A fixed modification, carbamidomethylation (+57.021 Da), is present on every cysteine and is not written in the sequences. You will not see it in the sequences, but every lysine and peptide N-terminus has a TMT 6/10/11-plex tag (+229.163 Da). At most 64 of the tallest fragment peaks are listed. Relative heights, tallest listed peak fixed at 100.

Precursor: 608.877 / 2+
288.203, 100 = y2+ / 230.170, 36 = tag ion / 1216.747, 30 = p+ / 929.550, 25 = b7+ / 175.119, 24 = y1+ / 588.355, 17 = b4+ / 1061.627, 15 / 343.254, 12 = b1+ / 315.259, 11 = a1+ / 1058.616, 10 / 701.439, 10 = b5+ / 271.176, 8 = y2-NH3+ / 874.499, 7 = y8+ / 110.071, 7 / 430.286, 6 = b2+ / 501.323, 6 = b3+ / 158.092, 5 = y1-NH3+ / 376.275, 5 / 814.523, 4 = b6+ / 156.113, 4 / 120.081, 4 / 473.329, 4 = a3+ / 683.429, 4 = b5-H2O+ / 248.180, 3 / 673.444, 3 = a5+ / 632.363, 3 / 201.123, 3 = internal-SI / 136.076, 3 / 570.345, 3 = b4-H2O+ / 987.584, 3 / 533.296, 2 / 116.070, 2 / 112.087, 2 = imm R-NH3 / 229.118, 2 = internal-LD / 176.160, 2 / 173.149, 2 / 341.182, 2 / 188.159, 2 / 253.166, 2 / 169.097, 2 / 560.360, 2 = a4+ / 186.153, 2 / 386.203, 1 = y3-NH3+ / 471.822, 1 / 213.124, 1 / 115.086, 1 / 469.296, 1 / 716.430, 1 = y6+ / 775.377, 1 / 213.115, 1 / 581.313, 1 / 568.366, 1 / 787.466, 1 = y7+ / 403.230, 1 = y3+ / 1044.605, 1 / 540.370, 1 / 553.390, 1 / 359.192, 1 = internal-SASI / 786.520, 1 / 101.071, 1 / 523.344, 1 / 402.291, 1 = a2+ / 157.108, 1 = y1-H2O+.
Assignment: ISASILDLR (0.99)
PTMs: only the fixed ones; Molecular formula: C51[13C]4H98N13[15N]O16; Monoisotopic mass: 1215.7390 Da; Share of listed intensity explained: 79%; Bond coverage: 8 of 8; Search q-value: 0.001; Organism: Homo sapiens; Precursor neutral mass: 1215.739 Da; Residues the ladder does not order: none

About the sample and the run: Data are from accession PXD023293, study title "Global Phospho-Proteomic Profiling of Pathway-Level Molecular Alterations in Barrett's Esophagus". Material from Homo sapiens was analysed. Sample details: material: esophageal biopsy; multiplexed: Barrett's esophagus, paired adjacent normal and non-Barrett's control biopsies. Protease for the digest: trypsin. The data come from Q Exactive HF-X. Multiply charged fragments may be listed at their singly charged m/z, since the data were charge-deconvoluted.